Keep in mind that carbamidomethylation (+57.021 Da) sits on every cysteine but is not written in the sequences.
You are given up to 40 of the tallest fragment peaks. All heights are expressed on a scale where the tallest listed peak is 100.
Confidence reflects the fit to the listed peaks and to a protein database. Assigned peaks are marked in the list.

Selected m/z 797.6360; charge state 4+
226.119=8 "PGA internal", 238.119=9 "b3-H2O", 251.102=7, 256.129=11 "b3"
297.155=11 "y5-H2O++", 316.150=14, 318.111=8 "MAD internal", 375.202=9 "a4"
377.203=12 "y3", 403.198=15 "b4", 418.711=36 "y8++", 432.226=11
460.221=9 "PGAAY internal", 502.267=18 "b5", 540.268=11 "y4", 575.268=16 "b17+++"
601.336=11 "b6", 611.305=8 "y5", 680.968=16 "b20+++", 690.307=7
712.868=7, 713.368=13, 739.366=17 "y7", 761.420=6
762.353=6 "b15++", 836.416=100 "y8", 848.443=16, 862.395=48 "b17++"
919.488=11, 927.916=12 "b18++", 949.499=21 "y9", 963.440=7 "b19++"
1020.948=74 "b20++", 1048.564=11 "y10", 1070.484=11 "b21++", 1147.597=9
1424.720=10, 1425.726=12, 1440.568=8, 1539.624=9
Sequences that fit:
  PSAFVVYQGHHGDAGAEMADVVLPGAAYTEK: 99%
Monoisotopic mass: 3186.5080 Da
Matched intensity: 78%
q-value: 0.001
Protein match: NADH-ubiquinone oxidoreductase 75 kDa subunit, mitochondrial (nuo-5, Q9N4Y8)
Taxon: Caenorhabditis elegans
Measured neutral mass: 3186.515 Da
Termini: one end was not made by the enzyme
Stretches of unproven order: P1-A3, Y7-G15, A16-E17, G25-A26, T29-K31

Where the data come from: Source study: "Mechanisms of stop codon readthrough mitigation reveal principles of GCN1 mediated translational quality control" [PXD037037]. The study covers Caenorhabditis elegans and Homo sapiens. Digestion protease: trypsin. Fragmentation: HCD; instrument: Q Exactive HF.